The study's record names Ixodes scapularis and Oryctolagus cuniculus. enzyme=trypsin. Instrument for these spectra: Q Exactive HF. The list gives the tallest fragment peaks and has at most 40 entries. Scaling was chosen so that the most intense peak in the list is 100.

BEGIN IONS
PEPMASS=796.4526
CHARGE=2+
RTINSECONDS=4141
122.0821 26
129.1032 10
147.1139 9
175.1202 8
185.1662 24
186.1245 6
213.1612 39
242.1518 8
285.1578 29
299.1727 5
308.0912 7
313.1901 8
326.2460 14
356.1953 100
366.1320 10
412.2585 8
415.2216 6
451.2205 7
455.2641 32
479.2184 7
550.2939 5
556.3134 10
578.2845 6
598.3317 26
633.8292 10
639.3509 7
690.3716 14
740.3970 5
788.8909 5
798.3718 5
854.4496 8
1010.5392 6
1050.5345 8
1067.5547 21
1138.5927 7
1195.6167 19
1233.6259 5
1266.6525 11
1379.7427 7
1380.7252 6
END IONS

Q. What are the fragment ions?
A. 147.1139 y(1), 740.3970 y(6), 854.4496 y(7), 1010.5392 y(9), 1067.5547 y(10), 1138.5927 y(11), 1195.6167 y(12), 1266.6525 y(13), 633.8292 y(13)++, 1379.7427 y(14), 690.3716 y(14)++, 213.1612 b(2), 326.2460 b(3), 1233.6259 b(13), 129.1032 y(1)-H2O, 1050.5345 y(10)-NH3, 185.1662 a(2), 242.1518 int. LAG, 285.1578 int. AGGV, 313.1901 int. LAGA

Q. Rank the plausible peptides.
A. IVLAGAGGVNHDELVK
Assignment confidence: 99%